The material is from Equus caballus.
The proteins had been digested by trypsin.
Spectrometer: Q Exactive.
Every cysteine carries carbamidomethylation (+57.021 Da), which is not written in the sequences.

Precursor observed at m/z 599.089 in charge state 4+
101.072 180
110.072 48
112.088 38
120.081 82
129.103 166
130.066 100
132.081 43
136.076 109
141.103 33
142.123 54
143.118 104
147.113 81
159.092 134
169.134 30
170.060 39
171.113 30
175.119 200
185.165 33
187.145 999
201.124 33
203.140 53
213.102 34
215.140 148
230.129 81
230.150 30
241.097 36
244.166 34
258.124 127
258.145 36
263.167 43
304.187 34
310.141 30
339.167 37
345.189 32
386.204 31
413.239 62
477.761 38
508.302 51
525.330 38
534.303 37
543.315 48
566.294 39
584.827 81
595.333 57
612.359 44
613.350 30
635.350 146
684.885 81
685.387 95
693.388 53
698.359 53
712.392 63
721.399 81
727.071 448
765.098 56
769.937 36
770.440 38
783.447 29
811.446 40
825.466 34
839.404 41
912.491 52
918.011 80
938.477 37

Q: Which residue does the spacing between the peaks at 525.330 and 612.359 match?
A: The gap comes to 87.029. The residue that fits is serine (S), residue mass 87.032.

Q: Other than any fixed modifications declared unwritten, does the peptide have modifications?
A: None.

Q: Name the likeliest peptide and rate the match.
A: TLTSRPAQGIVTTLENVSPPRR
Chance of being right: 0.99

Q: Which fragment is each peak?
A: 101.072 [imm. Q], 112.088 [imm. R-NH3], 143.118 [GI-CO internal], 171.113 [GI internal], 175.119 [y1], 187.145 [a2], 201.124 [VT internal], 215.140 [b2], 263.167 [y4^2], 345.189 [TSR internal], 413.239 [y7^2], 477.761 [y8^2], 508.302 [y4-NH3], 525.330 [y4], 534.303 [y9^2], 584.827 [y10^2], 595.333 [y5-NH3], 612.359 [y5], 613.350 [b12^2], 635.350 [y11^2], 684.885 [y12^2], 685.387 [y12^2 M+1], 693.388 [y19^3], 727.071 [y20^3], 769.937 [y14^2], 770.440 [y14^2 M+1], 825.466 [y7], 912.491 [b9], 918.011 [y17^2]